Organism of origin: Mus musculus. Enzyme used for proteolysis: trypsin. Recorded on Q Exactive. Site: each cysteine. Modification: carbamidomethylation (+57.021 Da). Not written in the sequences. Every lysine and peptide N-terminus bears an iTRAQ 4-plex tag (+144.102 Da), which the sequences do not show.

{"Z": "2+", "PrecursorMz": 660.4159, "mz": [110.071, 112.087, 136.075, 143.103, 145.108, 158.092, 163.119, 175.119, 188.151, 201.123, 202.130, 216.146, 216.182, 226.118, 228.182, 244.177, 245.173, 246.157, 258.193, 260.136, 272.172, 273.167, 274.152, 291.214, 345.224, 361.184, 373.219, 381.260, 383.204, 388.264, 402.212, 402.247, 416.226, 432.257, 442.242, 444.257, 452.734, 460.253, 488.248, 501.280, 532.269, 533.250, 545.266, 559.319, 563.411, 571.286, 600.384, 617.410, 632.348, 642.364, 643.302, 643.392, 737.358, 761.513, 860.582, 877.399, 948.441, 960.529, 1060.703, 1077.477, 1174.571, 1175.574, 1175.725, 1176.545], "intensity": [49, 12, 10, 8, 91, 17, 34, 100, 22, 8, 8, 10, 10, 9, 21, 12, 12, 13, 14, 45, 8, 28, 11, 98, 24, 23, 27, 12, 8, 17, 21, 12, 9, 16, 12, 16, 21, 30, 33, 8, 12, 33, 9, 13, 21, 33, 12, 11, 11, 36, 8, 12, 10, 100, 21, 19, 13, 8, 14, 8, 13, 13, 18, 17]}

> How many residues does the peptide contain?
It has 8 residues.

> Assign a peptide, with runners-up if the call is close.
N(+0.98)TVVPTKK
ID confidence: 0.99

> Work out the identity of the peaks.
| m/z | ion |
|---|---|
| 145.108 | cleaved tag |
| 260.136 | b1 |
| 291.214 | y1 |
| 361.184 | b2 |
| 381.260 | y4^2 |
| 432.257 | a3 |
| 442.242 | b3-H2O |
| 460.253 | b3 |
| 559.319 | b4 |
| 563.411 | y2 |
| 761.513 | y4 |
| 860.582 | y5 |
| 1060.703 | y7 |

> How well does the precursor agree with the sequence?
The m/z calculates to 660.4166, so the error is -1.0 ppm.

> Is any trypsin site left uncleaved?
No cut occurred after K7, so the count is 1.

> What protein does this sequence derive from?
Endoplasmic reticulum chaperone BiP (Hspa5, P20029), residues 441 to 448.